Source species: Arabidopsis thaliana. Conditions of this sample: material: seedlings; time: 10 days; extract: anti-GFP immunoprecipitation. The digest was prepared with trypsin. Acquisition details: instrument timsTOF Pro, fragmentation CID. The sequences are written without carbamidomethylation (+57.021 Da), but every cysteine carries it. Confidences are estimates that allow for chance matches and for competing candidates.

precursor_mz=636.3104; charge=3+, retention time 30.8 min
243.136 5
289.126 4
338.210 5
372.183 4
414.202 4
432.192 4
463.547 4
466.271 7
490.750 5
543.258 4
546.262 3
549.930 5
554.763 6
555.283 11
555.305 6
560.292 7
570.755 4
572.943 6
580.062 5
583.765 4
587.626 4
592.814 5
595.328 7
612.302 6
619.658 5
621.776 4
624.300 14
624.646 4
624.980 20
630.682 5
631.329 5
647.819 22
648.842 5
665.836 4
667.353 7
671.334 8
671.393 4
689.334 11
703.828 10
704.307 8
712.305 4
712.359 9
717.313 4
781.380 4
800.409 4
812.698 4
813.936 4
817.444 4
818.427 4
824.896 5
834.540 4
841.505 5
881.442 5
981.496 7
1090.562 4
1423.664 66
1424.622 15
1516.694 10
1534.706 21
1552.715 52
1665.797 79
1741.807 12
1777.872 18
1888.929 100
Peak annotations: 560.292 = y4, 689.334 = y5 +E, 817.444 = y6 +K, 490.750 = y7++ +Y, 612.302 = y9++ +DQ, 647.819 = y10++ +A, 1423.664 = y11 +E, 1552.715 = y12 +E, 1665.797 = y13 +I, 543.258 = y4-NH3, 671.334 = y5-H2O, 800.409 = y6-NH3, 1090.562 = y8-H2O, 546.262 = y8-NH3++, 703.828 = y11-NH3++, 1534.706 = y12-H2O, 824.896 = y13-NH3++, 881.442 = y14-NH3++, 338.210 = b3-NH3, 466.271 = b4-H2O, 781.380 = b7-H2O, 243.136 = internal IE, 372.183 = internal IEE
Putative IDs: {"QIIEEADQYKEEFHK": "99%"}
Mods: none
Elemental formula: C85H127N21O29
Precursor error: -0.8 ppm
Intensity explained: 48%
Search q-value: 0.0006
Stretches of unproven order: Q1-I2, D7-Q8, E12-K15